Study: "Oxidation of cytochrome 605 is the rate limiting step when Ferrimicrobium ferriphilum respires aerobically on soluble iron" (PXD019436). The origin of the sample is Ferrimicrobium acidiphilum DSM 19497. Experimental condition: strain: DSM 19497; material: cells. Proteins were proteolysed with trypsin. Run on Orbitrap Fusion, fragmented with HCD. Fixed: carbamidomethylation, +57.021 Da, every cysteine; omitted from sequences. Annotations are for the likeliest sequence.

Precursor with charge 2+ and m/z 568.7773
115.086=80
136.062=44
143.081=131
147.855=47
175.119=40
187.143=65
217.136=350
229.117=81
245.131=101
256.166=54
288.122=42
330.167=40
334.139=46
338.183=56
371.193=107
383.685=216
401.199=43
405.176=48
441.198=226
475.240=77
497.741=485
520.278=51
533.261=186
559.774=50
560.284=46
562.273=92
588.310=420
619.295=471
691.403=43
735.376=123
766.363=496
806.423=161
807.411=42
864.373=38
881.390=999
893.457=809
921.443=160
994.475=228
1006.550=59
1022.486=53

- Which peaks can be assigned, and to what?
  y1+	175.119
y2+	338.183
y3+	475.240
y4+	562.273
y5+	619.295
y6+	766.363
y6++	383.685
y7+	881.390
y7++	441.198
y8+	994.475
y8++	497.741
y9++	533.261
b2+	143.081
b3+	256.166
b4+	371.193
a2+	115.086
p-H2O++	559.774
internal ID	229.117

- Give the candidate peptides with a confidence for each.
  AAIDFGSHYR, 99%

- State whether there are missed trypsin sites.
  Zero missed sites.

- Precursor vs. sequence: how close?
  The calculated value is m/z 568.7778, and the resulting error is -0.9 ppm.

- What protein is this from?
  Ureidoglycolate lyase (FEAC_00460, A0A0D8FY25), residues 14 to 23.